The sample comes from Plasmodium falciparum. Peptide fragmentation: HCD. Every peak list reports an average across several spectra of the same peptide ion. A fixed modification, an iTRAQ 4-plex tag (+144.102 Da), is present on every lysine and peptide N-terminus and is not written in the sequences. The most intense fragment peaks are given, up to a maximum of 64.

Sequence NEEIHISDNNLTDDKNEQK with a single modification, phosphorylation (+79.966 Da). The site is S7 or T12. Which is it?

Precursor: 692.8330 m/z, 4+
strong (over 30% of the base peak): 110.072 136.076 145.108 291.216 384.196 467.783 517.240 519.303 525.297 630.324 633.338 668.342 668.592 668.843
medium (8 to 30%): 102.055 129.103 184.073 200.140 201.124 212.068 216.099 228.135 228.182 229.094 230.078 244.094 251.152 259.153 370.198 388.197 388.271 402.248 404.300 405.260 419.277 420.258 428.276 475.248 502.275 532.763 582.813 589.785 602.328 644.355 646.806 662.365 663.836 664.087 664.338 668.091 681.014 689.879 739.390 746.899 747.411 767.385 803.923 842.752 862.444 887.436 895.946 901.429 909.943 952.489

So it is S7: NEEIHIS(ph)DNNLTDDKNEQK. The evidence from y8(2+) at 633.338, y9(2+) at 689.879 and y11(2+) at 803.923 fits S7 and not T12.

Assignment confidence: 0.99
Annotation:
m/z 110.072: immonium H
m/z 630.324: b4
m/z 291.216: y1
m/z 668.592: precursor-H3PO4(4+)+i
m/z 668.843: precursor-H3PO4(4+)+2i
m/z 517.240: b3
m/z 668.342: precursor-H3PO4(4+)
m/z 467.783: y5(2+)
m/z 384.196: b5(2+)
m/z 525.297: y6(2+)
m/z 633.338: y8(2+)
m/z 145.108: whole tag
m/z 895.946: y13-H3PO4(2+)
m/z 767.385: b5
m/z 646.806: b10-H3PO4(2+)
m/z 200.140: int NL-CO
m/z 229.094: int NN
m/z 803.923: y11(2+)
m/z 689.879: y9(2+)
m/z 230.078: int DN
m/z 532.763: b8-H3PO4(2+)
m/z 475.248: b7-H3PO4(2+)
m/z 952.489: y14-H3PO4(2+)
m/z 228.135: int NL
m/z 747.411: y10(2+)+i
m/z 402.248: y2-NH3
m/z 589.785: b9-H3PO4(2+)
m/z 388.197: b2
m/z 251.152: int IH
m/z 746.899: y10(2+)
m/z 662.365: y4
m/z 259.153: b1
m/z 739.390: a5
m/z 102.055: immonium E
m/z 244.094: int NE
m/z 419.277: y2
m/z 602.328: a4
m/z 502.275: int DKN
m/z 582.813: y7(2+)
m/z 216.099: int NE-CO
m/z 644.355: y4-H2O